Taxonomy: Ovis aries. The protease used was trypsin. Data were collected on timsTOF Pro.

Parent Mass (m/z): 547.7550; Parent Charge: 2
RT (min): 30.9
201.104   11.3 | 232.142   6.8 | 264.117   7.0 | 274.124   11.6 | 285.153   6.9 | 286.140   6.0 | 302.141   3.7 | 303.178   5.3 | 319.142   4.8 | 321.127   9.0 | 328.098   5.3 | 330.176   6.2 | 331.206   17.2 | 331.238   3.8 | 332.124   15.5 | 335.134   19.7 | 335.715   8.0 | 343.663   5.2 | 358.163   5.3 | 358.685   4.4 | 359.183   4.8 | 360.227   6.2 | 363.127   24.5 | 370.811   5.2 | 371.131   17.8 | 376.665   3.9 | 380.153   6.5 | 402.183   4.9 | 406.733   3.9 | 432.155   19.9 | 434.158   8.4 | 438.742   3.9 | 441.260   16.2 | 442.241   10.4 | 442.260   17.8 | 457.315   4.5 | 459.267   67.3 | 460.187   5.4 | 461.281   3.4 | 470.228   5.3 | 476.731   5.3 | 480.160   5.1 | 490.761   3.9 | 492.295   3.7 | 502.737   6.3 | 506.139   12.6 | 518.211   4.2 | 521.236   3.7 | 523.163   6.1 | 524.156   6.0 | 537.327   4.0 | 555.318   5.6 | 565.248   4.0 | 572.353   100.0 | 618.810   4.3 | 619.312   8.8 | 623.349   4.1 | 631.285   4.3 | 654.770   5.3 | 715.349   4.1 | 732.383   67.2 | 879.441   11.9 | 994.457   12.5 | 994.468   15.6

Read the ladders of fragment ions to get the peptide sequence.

Precursor at m/z 547.7550 and 2+, hence neutral mass 1093.495 Da.

Starting from water plus a proton (19.018), the y series reads from the C-terminus:
y2 232.142: +213.124 = possibly G + R, or N + V (order not shown)
y3 331.206: +99.064 = V
y4 459.267: +128.061 = Q
y5 572.353: +113.086 = L/I
y6 732.383: +160.030 = C(+57.02)
y7 879.441: +147.058 = F
y8 994.468: +115.027 = D
MH+ minus the last y ion: 100.03 = G with the terminal +43.01

Series: b; read from: N-terminus; start: a proton (1.007):
b? 363.127: +362.120 = an unread stretch
b? 523.163: +160.036 = C(+57.02)

These singly charged ions give only part of the sequence: (carb)-GDFC(cam)LQV{213.124}. Any L could be I.

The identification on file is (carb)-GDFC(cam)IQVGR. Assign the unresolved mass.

GR weighs 213.123, for the gap of 213.124.
Calculated mass 1093.497 Da; observed 1093.495 Da.

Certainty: 90%
Labelled peaks: 232.142 [y2], 331.206 [y3], 459.267 [y4], 572.353 [y5], 732.383 [y6], 879.441 [y7], 994.468 [y8], 363.127 [b3], 523.163 [b4], 441.260 [y4-H2O], 442.241 [y4-NH3], 555.318 [y5-NH3], 715.349 [y6-NH3], 335.134 [a3], 274.124 [internal C(cam)I], 285.153 [internal QVG], 402.183 [internal C(cam)IQ]